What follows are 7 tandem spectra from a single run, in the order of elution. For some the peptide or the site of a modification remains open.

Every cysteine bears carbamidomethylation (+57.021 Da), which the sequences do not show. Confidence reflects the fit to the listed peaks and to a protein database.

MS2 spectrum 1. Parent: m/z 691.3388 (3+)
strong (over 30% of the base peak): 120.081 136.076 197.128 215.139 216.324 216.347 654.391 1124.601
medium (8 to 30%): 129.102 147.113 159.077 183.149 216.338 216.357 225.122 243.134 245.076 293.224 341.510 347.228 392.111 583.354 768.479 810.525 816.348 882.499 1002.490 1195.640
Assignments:
* 129.102 = y1-H2O
* 147.113 = y1
* 215.139 = a2
* 225.122 = b2-H2O
* 243.134 = b2
* 347.228 = y3
* 392.111 = int(DEM[+15.9949])
* 583.354 = y5
* 654.391 = y6
* 882.499 = y8
* 1124.601 = y11
* 1195.640 = y12
Interpretation: ELEDEM[+15.9949]LAGNADIAVHSLK isolated at M+1, 45%; else ELEDEM[+15.9949]LAGNADLAVHSLK isolated at M+1, 45%
The I/L forms fit the peaks equally well.

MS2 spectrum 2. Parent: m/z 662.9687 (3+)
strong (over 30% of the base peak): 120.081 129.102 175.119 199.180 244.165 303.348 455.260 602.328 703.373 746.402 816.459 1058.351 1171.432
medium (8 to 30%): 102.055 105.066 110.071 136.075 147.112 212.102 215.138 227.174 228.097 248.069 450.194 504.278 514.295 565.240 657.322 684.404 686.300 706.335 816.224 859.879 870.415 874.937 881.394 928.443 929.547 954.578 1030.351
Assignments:
* 102.055 = E immonium
* 120.081 = F immonium
* 129.102 = y1-H2O
* 147.112 = y1
* 199.180 = int(LL-CO)
* 212.102 = int(PN)
* 215.138 = int(LT)
* 227.174 = int(LL)
* 244.165 = y2
* 248.069 = b2
* 455.260 = y4
* 602.328 = y5
* 703.373 = y6
* 816.224 = b7
* 816.459 = y7
* 870.415 = y15^2
* 929.547 = y8
* 1030.351 = a9
* 1058.351 = b9
* 1171.432 = b10
Interpretation: SCAACDELELLTFPNPK + a sodium ion in place of a proton (+21.982 Da) (site open), 90%

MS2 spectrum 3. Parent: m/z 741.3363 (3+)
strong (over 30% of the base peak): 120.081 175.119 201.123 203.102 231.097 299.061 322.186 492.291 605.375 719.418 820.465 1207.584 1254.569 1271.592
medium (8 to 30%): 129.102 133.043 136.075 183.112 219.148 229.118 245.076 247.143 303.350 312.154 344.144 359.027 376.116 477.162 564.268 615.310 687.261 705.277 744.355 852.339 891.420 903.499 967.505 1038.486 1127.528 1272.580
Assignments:
* 120.081 = F immonium
* 133.043 = C(cam) immonium
* 175.119 = y1
* 201.123 = int(EV-CO)
* 203.102 = a2
* 219.148 = int(VF-CO)
* 229.118 = int(EV)
* 231.097 = b2
* 245.076 = int(DE)
* 247.143 = int(VF)
* 322.186 = y2
* 344.144 = int(DEV)
* 376.116 = int(EMD)
* 477.162 = b4
* 492.291 = y4
* 605.375 = y5
* 687.261 = b6-H2O
* 705.277 = b6
* 719.418 = y6
* 820.465 = y7
* 852.339 = b7
Interpretation: TEMDEVFIGSCMTNIGLFR isolated at M+2, 90%

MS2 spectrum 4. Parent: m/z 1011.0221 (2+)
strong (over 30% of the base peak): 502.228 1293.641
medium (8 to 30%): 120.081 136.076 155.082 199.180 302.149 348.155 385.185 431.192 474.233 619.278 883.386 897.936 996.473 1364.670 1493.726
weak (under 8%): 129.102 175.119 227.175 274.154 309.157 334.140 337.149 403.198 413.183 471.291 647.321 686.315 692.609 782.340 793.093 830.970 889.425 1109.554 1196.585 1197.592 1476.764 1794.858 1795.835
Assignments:
* 120.081 = F immonium
* 136.076 = Y immonium
* 155.082 = int(PG)
* 175.119 = y1
* 199.180 = a2
* 227.175 = b2
* 302.149 = int(PGF)
* 334.140 = int(GFE)
* 348.155 = int(FEA)
* 431.192 = int(PGFE)
* 502.228 = int(PGFEA)
* 619.278 = y5
* 647.321 = y11^2
* 782.340 = y6
* 883.386 = y7
* 889.425 = y16-NH3^2
* 897.936 = y16^2
* 996.473 = y8
* 1109.554 = y9
* 1196.585 = y10
* 1197.592 = y10 iso1
* 1293.641 = y11
* 1364.670 = y12
* 1493.726 = y13
* 1794.858 = y16
Interpretation: LIPGFEAPSILTYSS[+27.9949]QNR, 45%; else LIPGFEAPSILTYS[+27.9949]SQNR, 45%
The peaks do not settle the modification site.

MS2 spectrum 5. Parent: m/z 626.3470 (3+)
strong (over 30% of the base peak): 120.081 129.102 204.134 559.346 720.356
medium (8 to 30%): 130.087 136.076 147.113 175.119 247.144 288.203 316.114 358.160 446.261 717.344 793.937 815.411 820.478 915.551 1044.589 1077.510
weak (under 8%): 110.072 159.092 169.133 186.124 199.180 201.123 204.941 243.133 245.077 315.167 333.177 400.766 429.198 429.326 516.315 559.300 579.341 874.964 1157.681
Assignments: none
Interpretation: unassigned

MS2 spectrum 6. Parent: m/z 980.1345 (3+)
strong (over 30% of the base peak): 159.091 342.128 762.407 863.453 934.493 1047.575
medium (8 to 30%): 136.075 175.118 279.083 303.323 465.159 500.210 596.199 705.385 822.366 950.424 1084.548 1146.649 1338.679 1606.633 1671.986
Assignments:
* 159.091 = W immonium
* 279.083 = b2
* 342.128 = int(DEP)
* 465.159 = b3
* 596.199 = b4
* 705.385 = y6
* 762.407 = y7
* 822.366 = b6
* 863.453 = y8
* 934.493 = y9
* 950.424 = b7
* 1047.575 = y10
* 1146.649 = y11
Interpretation: M[+15.9949]MWMILQADEPEDWVIATGQTTSVR[+14.0157], 40%; else MM[+15.9949]WMILQADEPEDWVIATGQTTSVR[+14.0157], 30%
The peaks do not settle the modification site.

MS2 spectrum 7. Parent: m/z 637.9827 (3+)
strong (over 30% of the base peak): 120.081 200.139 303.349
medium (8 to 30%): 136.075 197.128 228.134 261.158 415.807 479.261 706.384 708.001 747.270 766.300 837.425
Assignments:
* 120.081 = F immonium
* 136.075 = Y immonium
* 197.128 = int(PV)
* 200.139 = a2
* 228.134 = b2
* 261.158 = y2
* 479.261 = y4
* 706.384 = y6
* 766.300 = b6
* 837.425 = y7
Interpretation: NIQ[+0.9840]YDMPVLMNIFANK, 65%; else N[+0.9840]IQYDMPVLMNIFANK, 20%

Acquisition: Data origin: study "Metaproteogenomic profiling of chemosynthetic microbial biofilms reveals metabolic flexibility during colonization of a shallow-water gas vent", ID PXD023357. Recorded for this sample: organism: microbial mat metagenome (Epsilon- and Gammaproteobacteria); material: filamentous microbial biofilm; setting: shallow-water marine gas vent, about 3 m depth; extract: total protein, Laemmli buffer and urea, in-gel trypsin digest; method: label-free nanoLC-MS/MS, C18, Q Exactive HF, data-dependent acquisition. Protease: trypsin.